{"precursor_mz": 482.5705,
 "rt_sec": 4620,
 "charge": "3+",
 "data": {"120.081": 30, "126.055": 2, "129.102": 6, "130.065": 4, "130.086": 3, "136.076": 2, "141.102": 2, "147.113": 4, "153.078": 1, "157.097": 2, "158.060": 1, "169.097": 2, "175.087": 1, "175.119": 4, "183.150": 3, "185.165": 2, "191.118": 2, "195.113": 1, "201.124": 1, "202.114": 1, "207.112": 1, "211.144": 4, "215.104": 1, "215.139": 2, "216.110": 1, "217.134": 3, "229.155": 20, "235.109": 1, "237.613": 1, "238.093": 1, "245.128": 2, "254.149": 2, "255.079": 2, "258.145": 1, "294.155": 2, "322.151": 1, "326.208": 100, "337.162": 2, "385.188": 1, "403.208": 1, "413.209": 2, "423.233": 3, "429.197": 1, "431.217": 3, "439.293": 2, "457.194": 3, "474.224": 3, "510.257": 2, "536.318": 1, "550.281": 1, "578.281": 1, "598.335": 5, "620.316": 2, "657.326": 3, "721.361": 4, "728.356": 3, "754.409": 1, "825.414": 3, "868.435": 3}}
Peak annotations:
* 120.08 = immonium F
* 129.10 = y1-H2O
* 147.11 = y1
* 825.41 = y7
* 657.33 = y5
* 474.22 = b4
* 130.09 = y1-NH3
* 728.36 = y6
* 510.26 = y4
* 294.16 = GVH internal
* 413.21 = y7++
* 337.16 = b3
* 237.61 = b4++
* 258.15 = y2-H2O
* 153.08 = a1
* 238.09 = b2
Assignment: (carb)-HGVHFPAFSFEK
Confidence: 65%
Neutral mass: 1444.690 Da

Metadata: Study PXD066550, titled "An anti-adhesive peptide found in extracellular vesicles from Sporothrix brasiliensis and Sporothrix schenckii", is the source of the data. Origin (species): Sporothrix sp. The peptides result from digestion with trypsin. The mass spectrometer used was Orbitrap Exploris 480, with HCD as the fragmentation method.